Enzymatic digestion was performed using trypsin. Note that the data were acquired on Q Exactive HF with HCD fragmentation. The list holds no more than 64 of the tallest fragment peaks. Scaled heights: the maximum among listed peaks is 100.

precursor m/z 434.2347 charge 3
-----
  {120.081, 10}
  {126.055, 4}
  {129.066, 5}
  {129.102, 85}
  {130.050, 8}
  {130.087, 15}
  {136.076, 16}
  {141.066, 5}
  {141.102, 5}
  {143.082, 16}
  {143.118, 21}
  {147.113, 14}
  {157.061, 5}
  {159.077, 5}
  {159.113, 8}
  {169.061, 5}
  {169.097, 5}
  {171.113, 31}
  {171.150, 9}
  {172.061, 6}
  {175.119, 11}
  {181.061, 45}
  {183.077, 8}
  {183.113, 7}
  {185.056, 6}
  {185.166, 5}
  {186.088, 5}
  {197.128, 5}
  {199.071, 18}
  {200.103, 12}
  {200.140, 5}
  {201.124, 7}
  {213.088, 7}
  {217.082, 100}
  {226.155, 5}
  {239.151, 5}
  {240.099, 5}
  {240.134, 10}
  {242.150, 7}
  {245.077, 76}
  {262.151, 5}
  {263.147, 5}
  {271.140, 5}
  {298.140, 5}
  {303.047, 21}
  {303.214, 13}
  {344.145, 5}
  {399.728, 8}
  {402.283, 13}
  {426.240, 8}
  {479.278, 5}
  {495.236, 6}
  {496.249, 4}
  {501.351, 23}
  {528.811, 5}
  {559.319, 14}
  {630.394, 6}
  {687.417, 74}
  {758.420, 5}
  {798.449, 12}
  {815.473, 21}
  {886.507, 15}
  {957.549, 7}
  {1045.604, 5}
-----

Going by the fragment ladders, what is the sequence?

The precursor at m/z 434.2347 with charge 3+ has a neutral mass of 1299.682 Da.

y series read C-terminus first; origin at water plus a proton (19.018):
y1 147.113: +128.095 = K
y2 303.214: +156.101 = R
y3 402.283: +99.069 = V
y4 501.351: +99.068 = V
y5 630.394: +129.043 = E
y6 687.417: +57.023 = G
y7 815.473: +128.056 = Q
y8 886.507: +71.034 = A
y9 957.549: +71.042 = A
Subtract the last y ion from the whole peptide (MH+): 343.14 = residues left unassigned

Here is the b series, read from the N-terminus and starting from a proton (1.007):
b2 245.077: +244.070 = a gap, perhaps D + E, or M(+15.99) + P
b3 344.145: +99.068 = V

What the steps support is [gap 244.070]VAAQGEVVRK; they leave the rest open.

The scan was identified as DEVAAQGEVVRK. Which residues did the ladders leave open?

DE accounts for the 244.070 gap (calc. 244.070).
Peptide mass: 1299.678 Da (calculated).

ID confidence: 99%
Matched peaks: 129.10 is y1-H2O | 130.09 is y1-NH3 | 143.08 is int(AA) | 143.12 is int(VA-CO) | 147.11 is y1 | 171.11 is int(VA) | 186.09 is int(QG) | 200.10 is int(AQ) | 217.08 is a2 | 242.15 is int(VAA) | 245.08 is b2 | 271.14 is int(AAQ) | 303.21 is y2 | 344.15 is b3 | 399.73 is y7-NH3²⁺ | 402.28 is y3 | 479.28 is y9²⁺ | 501.35 is y4 | 528.81 is y10²⁺ | 630.39 is y5 | 687.42 is y6 | 798.45 is y7-NH3 | 815.47 is y7 | 886.51 is y8 | 957.55 is y9